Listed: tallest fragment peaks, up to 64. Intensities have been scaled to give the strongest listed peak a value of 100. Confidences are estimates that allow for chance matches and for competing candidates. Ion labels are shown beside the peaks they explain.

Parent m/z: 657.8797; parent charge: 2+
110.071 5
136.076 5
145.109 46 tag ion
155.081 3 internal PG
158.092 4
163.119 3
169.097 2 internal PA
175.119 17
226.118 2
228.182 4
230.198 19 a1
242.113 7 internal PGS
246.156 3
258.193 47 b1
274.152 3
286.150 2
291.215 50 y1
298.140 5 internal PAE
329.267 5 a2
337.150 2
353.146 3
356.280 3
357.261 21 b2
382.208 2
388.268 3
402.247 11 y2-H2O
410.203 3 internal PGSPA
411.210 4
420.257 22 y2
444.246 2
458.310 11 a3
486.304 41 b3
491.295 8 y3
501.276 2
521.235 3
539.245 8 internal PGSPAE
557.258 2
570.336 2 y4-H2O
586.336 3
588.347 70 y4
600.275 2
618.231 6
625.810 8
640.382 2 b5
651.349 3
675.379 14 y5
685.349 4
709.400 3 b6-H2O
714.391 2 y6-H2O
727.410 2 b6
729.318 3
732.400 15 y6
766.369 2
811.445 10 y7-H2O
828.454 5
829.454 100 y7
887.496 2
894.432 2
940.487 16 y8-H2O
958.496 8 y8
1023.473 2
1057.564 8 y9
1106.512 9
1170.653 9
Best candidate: [+144.1021]-LVEPGSPAEK[+144.1021] - 99%
Modifications: an iTRAQ 4-plex tag on the N-terminus and an iTRAQ 4-plex tag on K10
Molecular formula: C53[13C]6H99N13[15N]2O18
Theoretical neutral mass: 1313.7435 Da
Error: +1.1 ppm
Share of listed intensity explained: 81%
Cleavages seen: 9 of 9
Neutral mass: 1313.745 Da
Residues whose order the peaks leave open: none

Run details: This one is from Mus musculus. The sample: material: sperm; itraq mix: Cmtm4 knockout and wild type. The peptides result from digestion with trypsin. Mass spectrometer used: Q Exactive.